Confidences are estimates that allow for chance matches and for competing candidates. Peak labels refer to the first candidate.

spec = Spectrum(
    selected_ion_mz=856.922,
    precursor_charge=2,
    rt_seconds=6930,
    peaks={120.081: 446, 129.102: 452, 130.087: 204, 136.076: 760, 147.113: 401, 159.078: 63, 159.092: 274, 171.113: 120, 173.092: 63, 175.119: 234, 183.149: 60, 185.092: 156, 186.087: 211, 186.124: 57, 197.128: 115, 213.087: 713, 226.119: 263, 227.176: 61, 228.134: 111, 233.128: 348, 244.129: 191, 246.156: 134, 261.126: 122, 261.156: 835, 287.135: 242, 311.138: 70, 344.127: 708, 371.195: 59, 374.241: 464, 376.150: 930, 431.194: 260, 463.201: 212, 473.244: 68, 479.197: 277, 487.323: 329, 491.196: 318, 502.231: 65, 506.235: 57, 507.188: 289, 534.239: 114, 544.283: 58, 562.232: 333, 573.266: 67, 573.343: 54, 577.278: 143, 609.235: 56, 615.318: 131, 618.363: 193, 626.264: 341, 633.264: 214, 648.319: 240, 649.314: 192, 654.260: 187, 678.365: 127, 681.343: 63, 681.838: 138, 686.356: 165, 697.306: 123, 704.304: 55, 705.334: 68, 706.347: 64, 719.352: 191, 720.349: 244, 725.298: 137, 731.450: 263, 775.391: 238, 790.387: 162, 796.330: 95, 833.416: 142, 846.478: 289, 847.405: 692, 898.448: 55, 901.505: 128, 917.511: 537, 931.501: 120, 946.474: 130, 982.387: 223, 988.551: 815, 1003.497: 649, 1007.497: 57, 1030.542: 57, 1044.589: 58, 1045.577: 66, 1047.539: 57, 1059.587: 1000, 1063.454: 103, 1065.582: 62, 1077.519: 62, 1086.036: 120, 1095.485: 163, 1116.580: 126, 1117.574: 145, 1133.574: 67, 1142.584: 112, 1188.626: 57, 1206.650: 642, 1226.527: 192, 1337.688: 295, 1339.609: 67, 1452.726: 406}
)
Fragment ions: {"y(1)": 147.113, "y(2)": 261.156, "y(3)": 374.241, "y(4)": 487.323, "y(5)": 618.363, "y(6)": 731.450, "y(7)": 846.478, "y(8)": 917.511, "y(9)": 988.551, "y(10)": 1059.587, "y(11)": 1206.650, "y(12)": 1337.688, "y(13)": 1452.726, "y(14)²⁺": 775.391, "b(2)": 261.126, "b(3)": 376.150, "b(4)": 507.188, "b(5)": 654.260, "b(6)": 725.298, "b(7)": 796.330, "b(9)": 982.387, "b(10)": 1095.485, "b(11)": 1226.527, "b(12)": 1339.609, "y(1)-H2O": 129.102, "y(1)-NH3": 130.087, "y(2)-NH3": 244.129, "a(2)": 233.128, "a(4)": 479.197, "a(5)": 626.264, "a(6)": 697.306, "internal PD-CO": 185.092, "internal PD": 213.087, "internal LL": 227.176, "internal LN": 228.134, "internal PDM": 344.127, "internal AADL": 371.195, "internal ADLM": 431.194, "internal DLML": 473.244, "internal PDMF": 491.196, "internal PDMFA": 562.232, "F immonium": 120.081, "Y immonium": 136.076}
Peptide matches:
  YPDMFAAADLMLLNK (99%)
PTMs: none
Molecular formula: C78H121N17O22S2
Calculated mass: 1711.8314 Da
Share of listed intensity explained: 66%
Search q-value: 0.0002
Neutral mass: 1711.829 Da

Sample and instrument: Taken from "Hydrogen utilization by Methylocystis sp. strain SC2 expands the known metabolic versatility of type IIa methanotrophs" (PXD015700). Sample origin: Methylocystis hydrogenophila. Sample conditions: strain: SC2; material: cells. Cleaved with trypsin. Measurements were performed with Q Exactive as the instrument.